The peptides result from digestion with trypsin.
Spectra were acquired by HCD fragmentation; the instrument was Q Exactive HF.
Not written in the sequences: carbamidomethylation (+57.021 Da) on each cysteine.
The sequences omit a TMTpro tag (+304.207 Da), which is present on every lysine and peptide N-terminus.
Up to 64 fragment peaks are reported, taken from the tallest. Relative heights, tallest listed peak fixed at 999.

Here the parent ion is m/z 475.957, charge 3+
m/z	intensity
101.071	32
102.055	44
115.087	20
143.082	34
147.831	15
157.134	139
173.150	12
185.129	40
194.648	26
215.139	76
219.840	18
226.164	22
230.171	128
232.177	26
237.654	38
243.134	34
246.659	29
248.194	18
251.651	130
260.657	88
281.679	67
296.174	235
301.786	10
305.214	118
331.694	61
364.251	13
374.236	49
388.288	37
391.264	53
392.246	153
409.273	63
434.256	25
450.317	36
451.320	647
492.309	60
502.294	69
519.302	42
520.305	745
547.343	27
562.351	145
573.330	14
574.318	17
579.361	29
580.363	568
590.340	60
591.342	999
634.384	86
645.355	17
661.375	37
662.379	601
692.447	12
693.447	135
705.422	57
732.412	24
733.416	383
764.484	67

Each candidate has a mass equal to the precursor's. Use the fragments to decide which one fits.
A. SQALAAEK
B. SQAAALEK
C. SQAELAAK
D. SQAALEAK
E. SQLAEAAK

SQAAALEK, labeled B.

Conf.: 99%
Peak assignments: 591.342 b3, 520.305 b2, 451.320 y1, 662.379 b4, 580.363 y2, 733.416 b5, 392.246 b1, 562.351 y2-H2O, 157.134 int AL-CO, 693.447 y3, 305.214 tag ion, 634.384 a4, 215.139 int LE-CO, 502.294 b2-H2O, 281.679 y2-H2O(2+), 764.484 y4, 492.309 a2, 705.422 a5, 374.236 y4-NH3(2+), 102.055 E immonium, 185.129 int AL, 143.082 int AA, 243.134 int LE, 101.071 Q immonium, 226.164 y1(2+), 115.087 int AA-CO, 574.318 b3-NH3, 645.355 b4-NH3, 573.330 b3-H2O, 364.251 a1